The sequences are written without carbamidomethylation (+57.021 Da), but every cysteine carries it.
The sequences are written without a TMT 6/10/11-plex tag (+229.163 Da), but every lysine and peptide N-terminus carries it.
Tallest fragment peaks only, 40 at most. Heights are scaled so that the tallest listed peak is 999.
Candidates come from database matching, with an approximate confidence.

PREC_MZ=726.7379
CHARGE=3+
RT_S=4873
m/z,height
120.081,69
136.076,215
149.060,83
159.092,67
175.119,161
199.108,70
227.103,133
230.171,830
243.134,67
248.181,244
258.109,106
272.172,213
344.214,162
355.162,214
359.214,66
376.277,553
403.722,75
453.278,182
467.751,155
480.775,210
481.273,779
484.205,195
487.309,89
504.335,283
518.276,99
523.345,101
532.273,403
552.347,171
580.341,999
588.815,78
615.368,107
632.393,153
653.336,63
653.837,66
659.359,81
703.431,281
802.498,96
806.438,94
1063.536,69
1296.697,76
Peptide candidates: {"NHVPEQELEAVAQQK": "99%"}
Modified residues: only the fixed ones
Monoisotopic mass: 2177.1846 Da
Precursor error: +3.3 ppm
Share of listed intensity explained: 79%
Bond coverage: 13 of 14
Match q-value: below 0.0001
Source protein: Constitutive coactivator of PPAR-gamma-like protein 2 (Fam120c, Q8C3F2)
Protein positions: 1075-1089
Taxon: Mus musculus
Observed mass: 2177.192 Da
Peaks accounted for:
  199.108 internal PE-CO
  227.103 internal PE
  230.171 whole tag
  243.134 internal EL
  258.109 internal EQ
  344.214 b1
  355.162 internal PEQ
  376.277 y1
  403.722 b5++
  453.278 a2
  467.751 b6++
  481.273 b2
  484.205 internal PEQE
  487.309 y2-NH3
  504.335 y2
  532.273 b7++
  552.347 a3
  580.341 b3
  588.815 b8++
  615.368 y3-NH3
  632.393 y3
  653.336 b9++
  653.837 b9++ isotope
  703.431 y4
  802.498 y5
  806.438 b5
  1063.536 b7

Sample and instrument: This sample is of Mus musculus origin. The enzyme used for digestion was trypsin. Acquisition was done on Orbitrap Fusion Lumos.